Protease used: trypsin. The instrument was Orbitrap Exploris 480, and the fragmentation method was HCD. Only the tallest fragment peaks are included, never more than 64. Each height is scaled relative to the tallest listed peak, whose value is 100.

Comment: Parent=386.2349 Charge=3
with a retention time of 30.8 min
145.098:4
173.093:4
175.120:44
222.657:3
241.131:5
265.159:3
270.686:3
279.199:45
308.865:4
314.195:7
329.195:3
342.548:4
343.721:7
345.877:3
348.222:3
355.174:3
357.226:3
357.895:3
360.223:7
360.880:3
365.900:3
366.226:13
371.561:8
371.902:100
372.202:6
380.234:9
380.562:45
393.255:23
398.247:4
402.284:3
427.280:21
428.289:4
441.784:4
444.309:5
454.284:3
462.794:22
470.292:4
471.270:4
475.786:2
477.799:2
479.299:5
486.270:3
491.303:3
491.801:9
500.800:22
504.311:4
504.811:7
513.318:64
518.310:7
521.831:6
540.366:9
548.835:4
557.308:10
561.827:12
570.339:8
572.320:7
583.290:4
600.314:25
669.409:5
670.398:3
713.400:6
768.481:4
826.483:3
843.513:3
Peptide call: [Carbamyl]-ATRVEILRR [moderate]
Fragment assignments: 175.12 y1 | 222.66 y3++ | 270.69 y4-NH3++ | 279.20 y4++ | 314.20 y2-NH3 | 343.72 y5++ | 348.22 y8+++ | 355.17 b3-NH3 | 357.23 internal TRV | 372.20 b3 | 380.23 prec-H2O+++ | 380.56 prec-NH3+++ | 393.26 y6++ | 427.28 y3-NH3 | 444.31 y3 | 462.79 y7-NH3++ | 471.27 b4 | 486.27 internal TRVE | 491.80 b8++ | 513.32 y8-NH3++ | 521.83 y8++ | 540.37 y4-NH3 | 572.32 a5 | 583.29 b5-NH3 | 600.31 b5 | 669.41 y5-NH3 | 713.40 b6 | 768.48 y6-NH3 | 826.48 b7